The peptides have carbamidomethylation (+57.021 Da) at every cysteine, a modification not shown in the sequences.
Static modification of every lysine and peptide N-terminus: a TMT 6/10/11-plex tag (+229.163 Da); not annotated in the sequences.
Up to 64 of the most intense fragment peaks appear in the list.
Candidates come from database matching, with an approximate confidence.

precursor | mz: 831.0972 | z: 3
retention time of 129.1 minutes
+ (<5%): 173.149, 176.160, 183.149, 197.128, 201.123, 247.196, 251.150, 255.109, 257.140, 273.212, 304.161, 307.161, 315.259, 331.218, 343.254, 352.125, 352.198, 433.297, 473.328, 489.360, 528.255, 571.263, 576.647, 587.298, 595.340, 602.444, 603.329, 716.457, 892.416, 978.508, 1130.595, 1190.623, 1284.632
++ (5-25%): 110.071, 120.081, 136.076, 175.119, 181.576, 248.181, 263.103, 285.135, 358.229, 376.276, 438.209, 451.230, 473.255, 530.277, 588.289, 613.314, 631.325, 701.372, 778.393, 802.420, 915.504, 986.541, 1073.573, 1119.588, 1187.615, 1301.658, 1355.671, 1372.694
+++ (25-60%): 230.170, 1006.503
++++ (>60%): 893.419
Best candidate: QDGTFDLIANGGSALTLHFER
Confidence: 99%
Next best: -
Mods: only the fixed ones | Theoretical neutral mass: 2490.2706 Da | Mass error: -0.3 ppm | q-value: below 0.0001 | Source protein: Teneurin-2 (Tenm2, Q9WTS5) | Location: 954-974 | Residues whose order the peaks leave open: none
Interpreted peaks:
110.071: imm(H)
120.081: imm(F)
175.119: y1+
230.170: cleaved tag
251.150: int LH
257.140: int HF-CO
263.103: int FD
285.135: int HF
304.161: y2+
352.198: int TLH
358.229: b1+
451.230: y3+
473.255: b2+
530.277: b3+
571.263: y4-NH3+
588.289: y4+
603.329: a4+
613.314: b4-H2O+
631.325: b4+
701.372: y5+
778.393: b5+
802.420: y6+
893.419: b6+
915.504: y7+
978.508: a7+
986.541: y8+
1006.503: b7+
1073.573: y9+
1119.588: b8+
1130.595: y10+
1187.615: y11+
1190.623: b9+
1284.632: y12-NH3+
1301.658: y12+
1355.671: y13-NH3+
1372.694: y13+

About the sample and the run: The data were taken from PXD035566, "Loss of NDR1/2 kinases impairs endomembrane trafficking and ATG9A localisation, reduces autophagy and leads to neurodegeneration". Sample species: Mus musculus. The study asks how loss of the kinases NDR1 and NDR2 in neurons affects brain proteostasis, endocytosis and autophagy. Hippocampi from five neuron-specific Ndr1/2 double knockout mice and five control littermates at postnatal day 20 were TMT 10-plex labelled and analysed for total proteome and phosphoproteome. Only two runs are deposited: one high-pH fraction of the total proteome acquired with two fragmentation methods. Sample details: strain: C57BL/6J background; material: hippocampus; time: postnatal day 20; extract: total proteome (phospho-enrichment flow-through), high-pH reversed-phase fraction; tmt mix: 5 control and 5 Ndr1/2 double knockout hippocampi; fraction: high-pH fraction 4. Proteins were digested with trypsin. The fragmentation method was HCD, and the measurements were made on Orbitrap Eclipse.